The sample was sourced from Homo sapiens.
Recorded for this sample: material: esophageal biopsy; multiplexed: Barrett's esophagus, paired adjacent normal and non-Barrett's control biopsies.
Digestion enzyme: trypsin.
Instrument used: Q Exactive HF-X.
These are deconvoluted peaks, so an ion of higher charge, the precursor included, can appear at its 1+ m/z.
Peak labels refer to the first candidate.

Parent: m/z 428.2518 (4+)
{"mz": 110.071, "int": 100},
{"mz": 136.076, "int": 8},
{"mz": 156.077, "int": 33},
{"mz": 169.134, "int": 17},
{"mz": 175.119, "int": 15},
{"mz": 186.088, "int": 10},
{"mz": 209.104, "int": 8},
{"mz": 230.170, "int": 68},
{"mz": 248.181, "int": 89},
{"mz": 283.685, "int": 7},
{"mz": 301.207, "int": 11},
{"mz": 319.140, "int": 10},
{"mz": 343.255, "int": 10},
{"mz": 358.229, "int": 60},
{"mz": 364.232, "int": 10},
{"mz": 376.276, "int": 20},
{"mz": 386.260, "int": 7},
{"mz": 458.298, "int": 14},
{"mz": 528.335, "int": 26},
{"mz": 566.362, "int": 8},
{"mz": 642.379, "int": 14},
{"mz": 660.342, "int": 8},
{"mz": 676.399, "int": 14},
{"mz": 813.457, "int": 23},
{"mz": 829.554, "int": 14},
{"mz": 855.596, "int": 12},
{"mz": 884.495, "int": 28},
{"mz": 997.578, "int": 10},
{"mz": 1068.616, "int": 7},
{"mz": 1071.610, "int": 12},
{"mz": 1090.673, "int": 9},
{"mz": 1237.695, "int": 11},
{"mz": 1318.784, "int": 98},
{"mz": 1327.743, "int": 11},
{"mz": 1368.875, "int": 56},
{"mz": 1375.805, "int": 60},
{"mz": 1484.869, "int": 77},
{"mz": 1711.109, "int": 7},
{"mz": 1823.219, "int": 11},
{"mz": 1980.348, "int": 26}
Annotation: imm H at 110.071 | imm Y at 136.076 | y1 at 156.077 | whole tag at 230.170 | b1 at 301.207 | y2 at 319.140 | b2 at 358.229 | b4 at 528.335 | internal AHK[TMT6plex] at 566.362 | b5 at 642.379 | y3 at 676.399 | y4 at 813.457 | y5 at 884.495 | y6 at 997.578 | y7 at 1068.616
Best match: [TMT6plex]-AGVANALAHK[TMT6plex]YH - almost certain, 99%
Modified residues: a TMT 6/10/11-plex tag on the N-terminus and a TMT 6/10/11-plex tag on K10
Chemical formula: C72[13C]8H126N20[15N]2O19
Matched intensity: 40%
Backbone bonds with an ion: 10 of 11
Observed mass: 1708.978 Da
Residues whose order the peaks leave open: V3-A4